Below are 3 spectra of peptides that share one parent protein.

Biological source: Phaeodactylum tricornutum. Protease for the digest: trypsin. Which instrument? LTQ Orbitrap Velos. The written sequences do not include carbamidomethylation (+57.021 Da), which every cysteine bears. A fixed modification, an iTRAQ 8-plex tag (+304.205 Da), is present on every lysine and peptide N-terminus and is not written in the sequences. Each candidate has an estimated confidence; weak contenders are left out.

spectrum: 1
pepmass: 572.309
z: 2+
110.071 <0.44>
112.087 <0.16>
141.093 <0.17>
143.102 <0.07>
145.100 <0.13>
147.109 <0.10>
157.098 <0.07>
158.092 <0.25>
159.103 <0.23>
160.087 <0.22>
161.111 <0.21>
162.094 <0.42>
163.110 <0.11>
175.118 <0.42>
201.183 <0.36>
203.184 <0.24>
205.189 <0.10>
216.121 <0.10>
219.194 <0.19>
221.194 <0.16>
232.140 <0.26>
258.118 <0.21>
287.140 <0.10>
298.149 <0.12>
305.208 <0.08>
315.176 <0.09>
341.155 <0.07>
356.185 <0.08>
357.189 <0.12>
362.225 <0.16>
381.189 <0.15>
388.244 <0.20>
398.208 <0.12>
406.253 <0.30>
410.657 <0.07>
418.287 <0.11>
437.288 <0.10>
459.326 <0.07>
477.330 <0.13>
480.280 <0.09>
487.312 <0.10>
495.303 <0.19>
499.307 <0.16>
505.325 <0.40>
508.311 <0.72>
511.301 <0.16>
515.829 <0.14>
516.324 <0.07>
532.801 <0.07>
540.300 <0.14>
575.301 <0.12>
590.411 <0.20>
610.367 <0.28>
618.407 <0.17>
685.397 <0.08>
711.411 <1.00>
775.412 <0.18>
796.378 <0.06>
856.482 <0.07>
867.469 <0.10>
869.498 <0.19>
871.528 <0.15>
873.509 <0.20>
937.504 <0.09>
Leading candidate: TVIM[Oxidation]M[Oxidation]GR, 0.98
Matched peaks: 112.087 imm. R-NH3 | 158.092 y1-NH3 | 175.118 y1 | 232.140 y2 | 305.208 tag ion | 315.176 y3-CH4SO | 406.253 b1 | 477.330 a2 | 487.312 b2-H2O | 505.325 b2 | 590.411 a3 | 618.407 b3

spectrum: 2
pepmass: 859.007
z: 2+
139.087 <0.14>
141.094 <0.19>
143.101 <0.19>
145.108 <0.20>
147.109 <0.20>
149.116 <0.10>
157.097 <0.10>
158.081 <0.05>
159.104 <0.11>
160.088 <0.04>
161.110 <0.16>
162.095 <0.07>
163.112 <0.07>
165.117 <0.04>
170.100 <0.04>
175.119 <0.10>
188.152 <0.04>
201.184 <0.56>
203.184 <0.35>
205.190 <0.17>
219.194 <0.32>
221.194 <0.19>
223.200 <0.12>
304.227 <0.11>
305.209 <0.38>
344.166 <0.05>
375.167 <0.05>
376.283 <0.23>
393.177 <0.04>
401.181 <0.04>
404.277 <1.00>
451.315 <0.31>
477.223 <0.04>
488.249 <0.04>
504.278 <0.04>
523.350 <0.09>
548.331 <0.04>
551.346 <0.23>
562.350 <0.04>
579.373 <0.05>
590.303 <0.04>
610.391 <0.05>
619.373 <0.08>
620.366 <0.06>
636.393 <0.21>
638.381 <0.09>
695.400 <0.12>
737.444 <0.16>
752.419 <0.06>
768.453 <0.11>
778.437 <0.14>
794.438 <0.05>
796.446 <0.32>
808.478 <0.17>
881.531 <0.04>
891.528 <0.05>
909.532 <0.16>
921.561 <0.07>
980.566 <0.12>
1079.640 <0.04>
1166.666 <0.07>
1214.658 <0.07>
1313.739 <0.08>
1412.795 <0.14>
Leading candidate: VFSGTIATGQK, 0.99
Matched peaks: 305.209 tag ion | 376.283 a1 | 393.177 internal-FSGT | 404.277 b1 | 451.315 y1 | 523.350 a2 | 551.346 b2 | 562.350 y2-NH3 | 579.373 y2 | 610.391 a3 | 619.373 y3-NH3 | 620.366 b3-H2O | 636.393 y3 | 638.381 b3 | 695.400 b4 | 737.444 y4 | 768.453 a5 | 778.437 b5-H2O | 796.446 b5 | 808.478 y5 | 881.531 a6 | 891.528 b6-H2O | 909.532 b6 | 921.561 y6 | 980.566 b7 | 1079.640 y8 | 1166.666 y9 | 1313.739 y10

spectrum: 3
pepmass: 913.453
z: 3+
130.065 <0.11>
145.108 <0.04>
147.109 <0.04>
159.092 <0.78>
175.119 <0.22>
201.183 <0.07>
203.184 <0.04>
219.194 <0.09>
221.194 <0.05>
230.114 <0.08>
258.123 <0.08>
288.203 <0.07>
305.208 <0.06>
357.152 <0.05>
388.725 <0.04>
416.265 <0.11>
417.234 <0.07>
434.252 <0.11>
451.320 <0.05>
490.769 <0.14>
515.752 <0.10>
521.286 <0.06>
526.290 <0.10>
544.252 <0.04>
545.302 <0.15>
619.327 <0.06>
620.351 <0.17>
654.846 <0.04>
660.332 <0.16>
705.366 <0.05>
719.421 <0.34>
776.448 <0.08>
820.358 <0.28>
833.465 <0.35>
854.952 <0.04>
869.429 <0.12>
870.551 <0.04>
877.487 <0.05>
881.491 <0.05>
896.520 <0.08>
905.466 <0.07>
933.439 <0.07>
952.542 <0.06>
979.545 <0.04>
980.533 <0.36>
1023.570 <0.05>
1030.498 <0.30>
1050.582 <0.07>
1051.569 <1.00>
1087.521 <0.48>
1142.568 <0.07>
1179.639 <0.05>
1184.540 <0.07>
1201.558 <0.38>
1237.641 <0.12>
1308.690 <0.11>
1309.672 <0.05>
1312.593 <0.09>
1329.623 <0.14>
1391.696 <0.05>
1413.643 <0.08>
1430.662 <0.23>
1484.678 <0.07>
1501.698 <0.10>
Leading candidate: ESVVGGFAWATQNGPLCDEQLR, 0.99
Matched peaks: 159.092 imm. W | 175.119 y1 | 230.114 internal-TQ | 258.123 internal-AW | 288.203 y2 | 416.265 y3 | 434.252 b1 | 515.752 y8++ | 521.286 b2 | 545.302 y4 | 620.351 b3 | 660.332 y5 | 719.421 b4 | 776.448 b5 | 820.358 y6 | 833.465 b6 | 933.439 y7 | 952.542 a7 | 980.533 b7 | 1023.570 a8 | 1030.498 y8 | 1051.569 b8 | 1087.521 y9 | 1184.540 y10-NH3 | 1201.558 y10 | 1237.641 b9 | 1308.690 b10 | 1312.593 y11-NH3 | 1329.623 y11 | 1413.643 y12-NH3 | 1430.662 y12 | 1484.678 y13-NH3 | 1501.698 y13

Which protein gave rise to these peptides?
Tr-type G domain-containing protein (PTTT1_LOCUS10886, A0A8J9X1A3).

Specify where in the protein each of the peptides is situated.
VFSGTIATGQK (307-317), TVIMMGR (341-347), ESVVGGFAWATQNGPLCDEQLR (568-589).

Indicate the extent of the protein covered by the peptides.
Of 749 residues, they cover 40 (5%).